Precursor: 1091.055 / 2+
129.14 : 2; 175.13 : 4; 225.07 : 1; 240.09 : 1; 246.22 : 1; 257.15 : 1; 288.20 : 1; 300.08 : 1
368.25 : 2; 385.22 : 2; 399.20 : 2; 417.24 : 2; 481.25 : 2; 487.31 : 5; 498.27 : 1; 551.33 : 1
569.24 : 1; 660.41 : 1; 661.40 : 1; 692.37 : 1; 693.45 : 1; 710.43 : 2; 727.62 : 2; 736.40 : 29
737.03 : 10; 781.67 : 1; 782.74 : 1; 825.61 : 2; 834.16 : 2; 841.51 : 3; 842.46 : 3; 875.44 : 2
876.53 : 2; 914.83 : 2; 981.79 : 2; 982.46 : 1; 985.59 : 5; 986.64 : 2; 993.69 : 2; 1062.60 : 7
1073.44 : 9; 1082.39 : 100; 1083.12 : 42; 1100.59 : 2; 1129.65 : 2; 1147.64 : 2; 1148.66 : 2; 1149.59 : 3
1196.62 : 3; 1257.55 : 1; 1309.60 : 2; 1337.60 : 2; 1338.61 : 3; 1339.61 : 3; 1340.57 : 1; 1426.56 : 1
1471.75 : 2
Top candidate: QQQLPDGTGRDLNAAEALQR
Estimated confidence: 90%
Calculated monoisotopic mass: 2180.0934 Da; Share of listed intensity explained: 53%; Protein: Spectrin beta chain (Sptbn2, Q68FG2); Residues: 1821-1840; Measured neutral mass: 2180.095 Da
Matched peaks:
129.14 : 2 = ?; 175.13 : 4 = y1; 225.07 : 1 = ?; 240.09 : 1 = ?; 246.22 : 1 = ?; 257.15 : 1 = ?; 288.20 : 1 = ?; 300.08 : 1 = ?
368.25 : 2 = b3-NH3; 385.22 : 2 = ?; 399.20 : 2 = ?; 417.24 : 2 = ?; 481.25 : 2 = ?; 487.31 : 5 = y4; 498.27 : 1 = ?; 551.33 : 1 = ?
569.24 : 1 = ?; 660.41 : 1 = ?; 661.40 : 1 = ?; 692.37 : 1 = ?; 693.45 : 1 = ?; 710.43 : 2 = ?; 727.62 : 2 = ?; 736.40 : 29 = y14++
737.03 : 10 = ?; 781.67 : 1 = ?; 782.74 : 1 = ?; 825.61 : 2 = ?; 834.16 : 2 = ?; 841.51 : 3 = ?; 842.46 : 3 = y16++; 875.44 : 2 = ?
876.53 : 2 = ?; 914.83 : 2 = ?; 981.79 : 2 = ?; 982.46 : 1 = ?; 985.59 : 5 = y9; 986.64 : 2 = y9 iso1; 993.69 : 2 = ?; 1062.60 : 7 = ?
1073.44 : 9 = ?; 1082.39 : 100 = precursor-H2O++; 1083.12 : 42 = ?; 1100.59 : 2 = ?; 1129.65 : 2 = ?; 1147.64 : 2 = ?; 1148.66 : 2 = ?; 1149.59 : 3 = ?
1196.62 : 3 = b11; 1257.55 : 1 = ?; 1309.60 : 2 = b12; 1337.60 : 2 = ?; 1338.61 : 3 = ?; 1339.61 : 3 = ?; 1340.57 : 1 = ?; 1426.56 : 1 = ?
1471.75 : 2 = y14

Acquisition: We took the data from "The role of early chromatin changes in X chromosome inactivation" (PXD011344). Sample: Mus musculus. Proteolytic enzyme: trypsin. Instrument used: Orbitrap Fusion. Fragmentation used: HCD. Fragment m/z values are accurate only to about 0.5.